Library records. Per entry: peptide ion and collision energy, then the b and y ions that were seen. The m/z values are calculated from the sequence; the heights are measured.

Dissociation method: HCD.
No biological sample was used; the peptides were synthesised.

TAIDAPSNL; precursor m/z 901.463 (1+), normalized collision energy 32
173.092 → 90 [b2]
246.145 → 180 [y2]
286.176 → 30 [b3]
333.177 → 100 [y3]
401.203 → 110 [b4]
430.230 → 1000 [y4]
472.240 → 70 [b5]
501.267 → 110 [y5]

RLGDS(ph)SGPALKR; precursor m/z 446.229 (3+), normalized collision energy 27
175.119 → 110 [y1]
208.653 → 30 [y3(2+)]
244.171 → 10 [y4(2+)]
270.192 → 30 [b2]
292.698 → 1000 [y5(2+)]
303.214 → 140 [y2]
321.208 → 400 [y6(2+)]
327.214 → 40 [b3]
364.724 → 140 [y7(2+)]
416.298 → 360 [y3]
442.241 → 150 [b4]
487.335 → 500 [y4]
584.388 → 450 [y5]
641.409 → 160 [y6]
753.293 → 140 [b7]
921.383 → 20 [b9]

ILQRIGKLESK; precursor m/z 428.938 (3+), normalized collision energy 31
147.113 → 70 [y1]
227.175 → 50 [b2]
234.145 → 190 [y2]
363.187 → 30 [y3]
461.813 → 10 [b8(2+)]
465.790 → 50 [y8(2+)]
476.271 → 40 [y4]
511.335 → 20 [b4]
526.335 → 30 [b9(2+)]
529.819 → 650 [y9(2+)]
586.362 → 1000 [y10(2+)]
661.388 → 20 [y6]
774.472 → 10 [y7]
809.536 → 20 [b7]

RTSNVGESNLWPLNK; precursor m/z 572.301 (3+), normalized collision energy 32
147.113 → 140 [y1]
236.150 → 20 [y4(2+)]
261.156 → 260 [y2]
279.653 → 30 [b5(2+)]
308.164 → 40 [b6(2+)]
329.190 → 40 [y5(2+)]
345.188 → 30 [b3]
372.685 → 30 [b7(2+)]
374.240 → 60 [y3]
416.201 → 20 [b8(2+)]
459.231 → 490 [b4]
471.293 → 1000 [y4]
473.223 → 20 [b9(2+)]
529.765 → 180 [b10(2+)]
558.299 → 300 [b5]
615.321 → 280 [b6]
622.805 → 60 [b11(2+)]
657.372 → 430 [y5]
744.363 → 320 [b7]
770.456 → 90 [y6]
831.396 → 100 [b8]
884.499 → 70 [y7]
945.438 → 310 [b9]
971.531 → 70 [y8]
1058.522 → 210 [b10]
1157.595 → 30 [y10]

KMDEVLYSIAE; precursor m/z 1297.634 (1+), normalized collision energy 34
219.098 → 60 [y2]
260.143 → 80 [b2]
332.182 → 30 [y3]
375.170 → 320 [b3]
504.212 → 300 [b4]
603.281 → 980 [b5]
716.365 → 1000 [b6]
879.428 → 830 [b7]
966.460 → 610 [b8]
1079.544 → 310 [b9]
1150.581 → 180 [b10]

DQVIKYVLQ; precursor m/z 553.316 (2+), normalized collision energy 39
147.076 → 190 [y1]
244.093 → 1000 [b2]
260.160 → 60 [y2]
343.161 → 520 [b3]
456.245 → 170 [b4]
584.340 → 30 [b5]
650.387 → 40 [y5]
747.404 → 280 [b6]
763.471 → 20 [y6]
846.472 → 150 [b7]
862.540 → 10 [y7]
959.556 → 20 [b8]